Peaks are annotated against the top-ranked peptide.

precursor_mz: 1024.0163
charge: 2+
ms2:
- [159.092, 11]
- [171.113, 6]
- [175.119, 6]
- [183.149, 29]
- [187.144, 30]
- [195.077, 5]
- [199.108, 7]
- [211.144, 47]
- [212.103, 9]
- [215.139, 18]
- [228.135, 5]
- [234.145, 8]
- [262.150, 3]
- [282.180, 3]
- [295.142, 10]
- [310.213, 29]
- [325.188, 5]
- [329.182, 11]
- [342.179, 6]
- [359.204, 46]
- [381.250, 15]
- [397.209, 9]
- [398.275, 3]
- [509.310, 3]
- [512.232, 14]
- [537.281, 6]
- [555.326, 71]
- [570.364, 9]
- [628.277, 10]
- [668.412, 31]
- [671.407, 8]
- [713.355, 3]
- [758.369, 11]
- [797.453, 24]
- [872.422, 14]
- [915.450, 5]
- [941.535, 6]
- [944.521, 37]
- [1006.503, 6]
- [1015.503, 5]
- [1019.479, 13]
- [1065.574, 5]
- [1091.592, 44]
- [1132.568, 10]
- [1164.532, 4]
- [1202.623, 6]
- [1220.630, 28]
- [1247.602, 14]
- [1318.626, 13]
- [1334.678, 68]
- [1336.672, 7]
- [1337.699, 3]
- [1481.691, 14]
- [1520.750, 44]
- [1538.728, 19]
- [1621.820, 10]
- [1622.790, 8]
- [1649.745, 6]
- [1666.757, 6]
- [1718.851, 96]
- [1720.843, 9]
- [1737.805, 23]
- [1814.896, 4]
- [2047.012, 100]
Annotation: y2 234.15, y3 397.21, y4 512.23, y6 758.37, y7 872.42, y8 1019.48, y9 1132.57, y10 1247.60, y11 1318.63, y12 1481.69, y13 1538.73, y14 1666.76, y15 1737.81, b2 211.14, b3 310.21, b4 381.25, b5 509.31, b9 915.45, y14-NH3 1649.75, a2 183.15, precursor-NH3²⁺ 1015.50, precursor 2047.01
Candidate sequences:
#1 PLVAQGYADLFNFVDYSK: high, 99%
Mods: none
Elemental formula: C97H139N21O28
Error: +4.0 ppm
Intensity explained: 36%
Backbone bonds with an ion: 14 of 17
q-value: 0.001
Species: Sordaria macrospora
Measured neutral mass: 2046.018 Da
Order not shown by the fragments: P1-L2, F13-V14, S17-K18
Likely also present: TLNPTWNEFFELPVPSR/2 at m/z 1024.02, with y1 175.12, b2 215.14, y2 262.15, b3 329.18, y3 359.20, y5 555.33, y6 668.41, y7 797.45, y8 944.52, y9 1091.59, y10 1220.63, y11 1334.68, y12 1520.75, y14 1718.85

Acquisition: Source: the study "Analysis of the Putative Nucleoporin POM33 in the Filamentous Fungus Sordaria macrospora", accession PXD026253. Source organism: Sordaria macrospora. Mycelium grown 3 d in liquid BMM; anti-TagRFP-T immunoprecipitation on Protein G Dynabeads; SDS-PAGE, lanes cut into 4 pieces, tryptic in-gel digestion, C18 StageTips; nanoLC C18 94 min gradient, Q Exactive HF, top10 HCD DDA; MaxQuant LFQ. The enzyme used for digestion was trypsin. MS/MS acquired on Q Exactive HF. Note that fragments of known charge are reported as if singly charged.